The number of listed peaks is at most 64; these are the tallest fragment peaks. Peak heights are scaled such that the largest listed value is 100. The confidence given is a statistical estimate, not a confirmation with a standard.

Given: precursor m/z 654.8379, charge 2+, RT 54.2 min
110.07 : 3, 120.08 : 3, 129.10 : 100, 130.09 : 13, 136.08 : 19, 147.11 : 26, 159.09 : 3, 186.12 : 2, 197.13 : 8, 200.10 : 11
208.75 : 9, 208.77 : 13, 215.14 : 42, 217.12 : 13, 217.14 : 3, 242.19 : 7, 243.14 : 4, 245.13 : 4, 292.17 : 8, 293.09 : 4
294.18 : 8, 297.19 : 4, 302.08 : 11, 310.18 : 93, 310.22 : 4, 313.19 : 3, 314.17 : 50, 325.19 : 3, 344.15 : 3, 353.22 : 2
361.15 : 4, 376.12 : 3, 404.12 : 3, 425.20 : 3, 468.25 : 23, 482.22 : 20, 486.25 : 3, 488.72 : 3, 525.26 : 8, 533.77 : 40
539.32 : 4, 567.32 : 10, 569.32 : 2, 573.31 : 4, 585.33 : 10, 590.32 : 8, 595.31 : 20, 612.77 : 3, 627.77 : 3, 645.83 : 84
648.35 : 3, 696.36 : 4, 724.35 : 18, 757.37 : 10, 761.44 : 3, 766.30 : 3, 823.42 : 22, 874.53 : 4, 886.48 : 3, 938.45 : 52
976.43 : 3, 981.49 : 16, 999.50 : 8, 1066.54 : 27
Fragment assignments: y(1)-H2O = 129.10; y(1)-NH3 = 130.09; imm Y = 136.08; y(1) = 147.11; a(2) = 215.14; int IK = 242.19; b(2) = 243.14; y(2)-H2O = 292.17; y(2) = 310.18; int DVE = 344.15; b(3)-H2O = 353.22; y(3) = 425.20; b(4)-H2O = 468.25; y(4) = 482.22; b(4) = 486.25; y(9)-NH3++ = 525.26; y(9)++ = 533.77; b(5)-H2O = 567.32; b(5) = 585.33; y(10)++ = 590.32; y(5) = 595.31; p-H2O++ = 645.83; b(6)-H2O = 696.36; y(6) = 724.35; y(7) = 823.42; y(8) = 938.45; b(9)-H2O = 981.49; b(9) = 999.50; y(9) = 1066.54
Top candidate: EIKDVELGDYK [0.99]
Modifications: none | Molecular formula: C58H93N13O21 | Calculated monoisotopic mass: 1307.6609 Da | Cleavages seen: 10 of 10 | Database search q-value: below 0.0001 | Organism: Liquorilactobacillus hordei | Precursor neutral mass: 1307.661 Da

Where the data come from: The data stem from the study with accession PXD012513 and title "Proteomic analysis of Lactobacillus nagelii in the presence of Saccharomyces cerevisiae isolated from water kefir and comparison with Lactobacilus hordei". The sample: organism: Liquorilactobacillus hordei; strain: TMW 1.1822; material: whole culture cells; treatment: none (single culture); time: 10 hour; medium: water kefir medium. The protease here was trypsin. Fragmentation was carried out by HCD, with Q Exactive HF as the instrument.